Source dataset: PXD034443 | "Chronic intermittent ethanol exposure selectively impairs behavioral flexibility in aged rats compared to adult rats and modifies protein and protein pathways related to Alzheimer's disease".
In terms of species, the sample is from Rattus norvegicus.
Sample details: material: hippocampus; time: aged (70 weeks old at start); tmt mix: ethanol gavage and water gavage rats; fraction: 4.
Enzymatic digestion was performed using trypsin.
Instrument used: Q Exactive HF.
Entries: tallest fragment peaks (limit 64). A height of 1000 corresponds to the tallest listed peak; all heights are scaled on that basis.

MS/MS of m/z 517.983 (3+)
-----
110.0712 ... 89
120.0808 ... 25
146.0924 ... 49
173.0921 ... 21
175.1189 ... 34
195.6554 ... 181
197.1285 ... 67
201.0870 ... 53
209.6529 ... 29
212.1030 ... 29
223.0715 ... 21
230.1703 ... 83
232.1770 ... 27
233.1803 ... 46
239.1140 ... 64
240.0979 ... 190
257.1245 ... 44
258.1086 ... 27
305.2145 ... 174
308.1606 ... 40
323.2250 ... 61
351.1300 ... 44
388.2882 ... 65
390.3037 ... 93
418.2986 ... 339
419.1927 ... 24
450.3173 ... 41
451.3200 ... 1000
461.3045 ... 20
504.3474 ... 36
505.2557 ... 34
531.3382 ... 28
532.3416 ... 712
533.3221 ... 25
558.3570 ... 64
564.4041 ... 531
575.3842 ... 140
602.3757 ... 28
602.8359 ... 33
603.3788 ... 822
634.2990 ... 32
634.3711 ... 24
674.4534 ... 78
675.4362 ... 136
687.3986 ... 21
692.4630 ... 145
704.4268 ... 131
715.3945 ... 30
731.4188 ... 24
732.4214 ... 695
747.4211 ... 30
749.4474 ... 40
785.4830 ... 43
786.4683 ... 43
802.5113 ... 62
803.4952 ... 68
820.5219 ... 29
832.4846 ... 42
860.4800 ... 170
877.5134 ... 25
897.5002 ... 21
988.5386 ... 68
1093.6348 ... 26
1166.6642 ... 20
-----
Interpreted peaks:
173.0921 AE-CO internal
201.0870 AE internal
240.0979 EQ-H2O internal
257.1245 QQ internal
258.1086 EQ internal
305.2145 whole tag
390.3037 a1
418.2986 b1
451.3200 y1
504.3474 a2
532.3416 b2
564.4041 y2
575.3842 a3
603.3788 b3
674.4534 y3-H2O
675.4362 y3-NH3
692.4630 y3
704.4268 a4
715.3945 b4-NH3
732.4214 b4
802.5113 y4-H2O
803.4952 y4-NH3
820.5219 y4
832.4846 a5
860.4800 b5
988.5386 b6
Best candidate: [+304.2071]-INAEQQLK[+304.2071]
Est. probability: 0.99
Theoretical neutral mass: 1550.9277 Da; Bond coverage: 7 of 7; Organism: Rattus norvegicus; Measured neutral mass: 1550.927 Da; Residues whose order the peaks leave open: none